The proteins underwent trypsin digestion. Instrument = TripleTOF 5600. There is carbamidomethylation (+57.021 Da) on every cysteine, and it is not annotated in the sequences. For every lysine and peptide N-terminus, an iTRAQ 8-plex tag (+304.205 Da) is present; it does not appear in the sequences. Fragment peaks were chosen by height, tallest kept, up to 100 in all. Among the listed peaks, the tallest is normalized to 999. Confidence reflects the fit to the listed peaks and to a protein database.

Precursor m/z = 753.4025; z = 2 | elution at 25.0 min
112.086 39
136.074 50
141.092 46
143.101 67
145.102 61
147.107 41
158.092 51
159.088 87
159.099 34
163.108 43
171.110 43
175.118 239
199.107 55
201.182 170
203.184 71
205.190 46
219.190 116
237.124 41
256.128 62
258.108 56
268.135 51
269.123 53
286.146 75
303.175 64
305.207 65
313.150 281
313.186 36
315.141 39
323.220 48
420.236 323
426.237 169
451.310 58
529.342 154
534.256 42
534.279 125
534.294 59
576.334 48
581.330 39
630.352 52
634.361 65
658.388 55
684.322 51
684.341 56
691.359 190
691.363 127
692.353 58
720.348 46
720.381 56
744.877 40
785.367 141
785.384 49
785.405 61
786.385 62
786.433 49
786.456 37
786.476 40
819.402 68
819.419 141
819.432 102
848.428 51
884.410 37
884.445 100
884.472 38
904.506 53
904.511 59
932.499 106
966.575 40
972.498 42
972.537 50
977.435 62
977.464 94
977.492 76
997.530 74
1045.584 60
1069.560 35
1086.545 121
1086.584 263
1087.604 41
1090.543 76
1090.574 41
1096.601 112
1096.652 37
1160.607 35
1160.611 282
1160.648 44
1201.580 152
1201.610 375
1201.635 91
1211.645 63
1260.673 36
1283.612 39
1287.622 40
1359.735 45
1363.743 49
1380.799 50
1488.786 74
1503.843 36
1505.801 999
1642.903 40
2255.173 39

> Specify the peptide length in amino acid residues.
9 residues.

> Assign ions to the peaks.
m/z 1505.801: precursor
m/z 420.236: b1
m/z 1086.584: y8
m/z 175.118: y1
m/z 529.342: y4
m/z 534.279: b2
m/z 977.464: b5
m/z 1090.543: b6
m/z 286.146: y2-NH3
m/z 303.175: y2
m/z 692.353: a3
m/z 658.388: y5
m/z 158.092: y1-NH3
m/z 848.428: b4
m/z 972.537: y7
m/z 720.348: b3
m/z 744.877: precursor-NH3²⁺
m/z 112.086: immonium R-NH3
m/z 786.456: y6
m/z 1069.560: y8-NH3

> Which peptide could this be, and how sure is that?
DNWQELIQR [99%]
Probable co-eluting peptide: RDDQILNVLVTYTASSR, charge 3, m/z 752.41; its peaks: b3 691.363, b4 819.419, y8 884.445, y9 997.530, b6 1045.584, y10 1096.601